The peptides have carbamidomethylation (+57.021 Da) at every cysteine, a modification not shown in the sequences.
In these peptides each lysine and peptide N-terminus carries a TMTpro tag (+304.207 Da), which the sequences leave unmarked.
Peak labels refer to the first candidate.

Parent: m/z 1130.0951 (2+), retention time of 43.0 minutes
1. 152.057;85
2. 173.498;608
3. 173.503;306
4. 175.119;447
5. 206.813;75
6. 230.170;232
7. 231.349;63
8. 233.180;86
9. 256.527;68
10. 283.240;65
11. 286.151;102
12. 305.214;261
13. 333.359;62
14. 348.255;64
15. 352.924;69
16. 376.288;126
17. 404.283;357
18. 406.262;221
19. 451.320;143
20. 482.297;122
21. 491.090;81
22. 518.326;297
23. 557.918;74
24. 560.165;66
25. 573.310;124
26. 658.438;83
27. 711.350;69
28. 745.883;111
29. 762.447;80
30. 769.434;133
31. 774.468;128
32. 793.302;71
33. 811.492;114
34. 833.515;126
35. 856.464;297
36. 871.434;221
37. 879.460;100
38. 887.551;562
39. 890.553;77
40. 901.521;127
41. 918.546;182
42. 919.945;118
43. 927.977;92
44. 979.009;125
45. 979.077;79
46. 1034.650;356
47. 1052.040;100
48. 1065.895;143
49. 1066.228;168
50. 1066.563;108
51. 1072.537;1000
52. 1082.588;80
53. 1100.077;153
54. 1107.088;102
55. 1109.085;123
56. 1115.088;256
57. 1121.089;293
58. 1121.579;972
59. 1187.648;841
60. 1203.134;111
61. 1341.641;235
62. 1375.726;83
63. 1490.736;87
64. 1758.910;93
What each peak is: 175.119 [y1]; 573.310 [y6]; 769.434 [y8]; 856.464 [y9]; 1072.537 [y11]; 1341.641 [y14]; 871.434 [y17(2+)]; 404.283 [b1]; 518.326 [b2]; 762.447 [b4]; 918.546 [b5]; 1187.648 [b8]; 745.883 [b11(2+)]; 879.460 [b14(2+)]; 979.009 [b17(2+)]; 286.151 [y2-NH3]; 919.945 [y18-NH3(2+)]; 901.521 [b5-NH3]; 376.288 [a1]; 890.553 [a5]; 1121.089 [prec-H2O(2+)]; 1121.579 [prec-NH3(2+)]; 305.214 [tag ion]
Sequence: VNPFRPGDSESPVAAGAQR, 99%
Modified residues: only the fixed ones; Chemical formula: C91[13C]7H156N28[15N]2O31; Mass error: +1.2 ppm; Share of listed intensity explained: 53%; From protein: Zyxin (Zyx, D4A7U1); Residues: 139-157; Species: Rattus norvegicus; Order taken from the database: P3-F4, P6-D8, S9-E10, P12-V13, A15-A17

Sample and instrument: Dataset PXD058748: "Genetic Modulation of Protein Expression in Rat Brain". Species sampled: Rattus norvegicus. Sample conditions: material: whole brain. The proteins were cleaved with trypsin. Setup: Orbitrap Fusion, HCD.